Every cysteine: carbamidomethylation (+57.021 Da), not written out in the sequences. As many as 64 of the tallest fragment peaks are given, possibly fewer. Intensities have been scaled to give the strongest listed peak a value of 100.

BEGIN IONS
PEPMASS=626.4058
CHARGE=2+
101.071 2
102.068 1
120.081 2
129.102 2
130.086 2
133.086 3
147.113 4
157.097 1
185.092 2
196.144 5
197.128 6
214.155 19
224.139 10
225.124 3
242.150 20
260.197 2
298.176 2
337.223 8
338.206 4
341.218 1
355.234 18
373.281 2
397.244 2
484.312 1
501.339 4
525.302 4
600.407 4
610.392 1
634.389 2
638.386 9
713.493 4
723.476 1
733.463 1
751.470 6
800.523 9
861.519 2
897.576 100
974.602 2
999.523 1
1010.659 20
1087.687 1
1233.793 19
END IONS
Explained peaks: y1 +K = 147.113, y2 +L = 260.197, y3 +L = 373.281, y4 +Q = 501.339, y5 +V = 600.407, y6 +L = 713.493, y7 +S = 800.523, y8 +P = 897.576, y9 +L = 1010.659, b2 +QL = 242.150, b3 +L = 355.234, b7 = 751.470, y1-H2O = 129.102, y1-NH3 = 130.086, y4-NH3 = 484.312, b2-H2O = 224.139, b2-NH3 = 225.124, b3-H2O = 337.223, b3-NH3 = 338.206, b6-H2O = 634.389, b7-H2O = 733.463, b8-H2O = 861.519, b9-H2O = 974.602, b10-H2O = 1087.687, a1 = 101.071, a2 = 214.155, a7 = 723.476, int. PS-CO = 157.097, int. PS = 185.092, int. LPS = 298.176, int. LVQ = 341.218, int. PSLV = 397.244, int. PSLVQ = 525.302, int. PSLVQL = 638.386
Proposed peptide: QLLPSLVQLLK
ID confidence: firm
Mass error: +0.7 ppm | Intensity explained: 88% | Backbone bonds with an ion: 9 of 10 | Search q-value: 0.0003 | Neutral mass: 1250.797 Da

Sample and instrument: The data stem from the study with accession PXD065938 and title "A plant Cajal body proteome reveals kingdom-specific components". Sample from Nicotiana benthamiana. The peptides come from proteins digested with trypsin. Charge deconvolution was applied to those fragments whose charge was readable.